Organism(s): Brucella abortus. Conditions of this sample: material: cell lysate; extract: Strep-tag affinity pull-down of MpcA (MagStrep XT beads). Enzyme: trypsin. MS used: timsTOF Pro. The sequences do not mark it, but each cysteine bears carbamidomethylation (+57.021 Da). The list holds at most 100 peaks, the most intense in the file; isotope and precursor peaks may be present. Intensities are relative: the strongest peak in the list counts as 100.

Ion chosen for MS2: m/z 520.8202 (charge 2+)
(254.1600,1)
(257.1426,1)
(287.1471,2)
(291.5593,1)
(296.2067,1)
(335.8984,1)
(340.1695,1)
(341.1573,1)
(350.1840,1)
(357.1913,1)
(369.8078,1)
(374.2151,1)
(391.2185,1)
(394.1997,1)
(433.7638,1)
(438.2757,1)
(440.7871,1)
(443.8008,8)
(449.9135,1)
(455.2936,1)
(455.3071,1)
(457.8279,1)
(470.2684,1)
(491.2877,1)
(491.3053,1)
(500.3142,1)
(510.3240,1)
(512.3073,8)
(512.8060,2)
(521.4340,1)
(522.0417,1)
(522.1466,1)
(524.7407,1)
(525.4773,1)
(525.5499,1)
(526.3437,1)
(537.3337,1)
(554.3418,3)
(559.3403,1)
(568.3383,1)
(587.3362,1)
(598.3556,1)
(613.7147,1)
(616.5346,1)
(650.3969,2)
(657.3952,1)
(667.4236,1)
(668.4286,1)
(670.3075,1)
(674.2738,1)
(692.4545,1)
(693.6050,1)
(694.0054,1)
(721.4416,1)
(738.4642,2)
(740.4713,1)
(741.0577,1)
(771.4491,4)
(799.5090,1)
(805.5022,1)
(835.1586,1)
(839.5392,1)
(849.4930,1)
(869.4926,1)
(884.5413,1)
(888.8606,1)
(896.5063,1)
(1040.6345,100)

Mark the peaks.
1040.6345 precursor, 512.3073 precursor-NH3(2+), 771.4491 y7, 554.3418 b5, 650.3969 b6-NH3, 738.4642 b7, 512.8060 precursor-NH3(2+) M+1, 657.3952 y6, 526.3437 a5, 667.4236 b6, 433.7638 b8(2+), 374.2151 y3, 849.4930 b8-NH3, 357.1913 y3-NH3, 884.5413 y8, 470.2684 y4-NH3, 721.4416 b7-NH3

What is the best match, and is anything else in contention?
  RLNVALAQR [0.99]

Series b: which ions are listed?
b5, b6, b7 and b8.